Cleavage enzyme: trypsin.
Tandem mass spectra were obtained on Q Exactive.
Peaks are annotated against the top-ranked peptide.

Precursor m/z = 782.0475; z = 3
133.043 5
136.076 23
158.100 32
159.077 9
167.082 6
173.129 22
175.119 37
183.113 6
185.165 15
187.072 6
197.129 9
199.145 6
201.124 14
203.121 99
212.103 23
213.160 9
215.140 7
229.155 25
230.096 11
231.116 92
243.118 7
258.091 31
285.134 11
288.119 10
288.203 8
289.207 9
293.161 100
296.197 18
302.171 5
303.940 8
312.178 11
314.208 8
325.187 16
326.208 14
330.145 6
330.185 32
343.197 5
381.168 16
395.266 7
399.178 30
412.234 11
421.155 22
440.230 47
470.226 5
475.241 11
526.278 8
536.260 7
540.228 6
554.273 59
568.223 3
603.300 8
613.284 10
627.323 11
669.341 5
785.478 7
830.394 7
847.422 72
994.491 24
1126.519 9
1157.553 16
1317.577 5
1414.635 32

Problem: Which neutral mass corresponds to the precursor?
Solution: It is 2343.121 Da, since (m/z − 1.00728) × 3 gives that value.

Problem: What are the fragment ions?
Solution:
203.121  a2
231.116  b2
847.422  y6
175.119  y1
1414.635  y10
330.185  b3
994.491  y7
136.076  imm Y
421.155  internal PC(cam)Y
296.197  internal VLT-H2O
1157.553  y8
312.178  y2
475.241  y3
288.119  internal TGE
603.300  y4
314.208  internal VLT
830.394  y6-NH3
1317.577  y9
302.171  internal TVT
133.043  imm C(cam)
568.223  internal PC(cam)YF

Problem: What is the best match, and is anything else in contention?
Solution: MVVLTVTGEPC(cam)YFPFQYHR [very strong, 99%]

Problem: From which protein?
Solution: Coagulation factor XII (F12, F7DGR1), residues 37 to 55.

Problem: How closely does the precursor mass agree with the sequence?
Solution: Compared with the calculated m/z (782.0466), the error amounts to +1.1 ppm.

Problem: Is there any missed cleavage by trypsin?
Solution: No, none.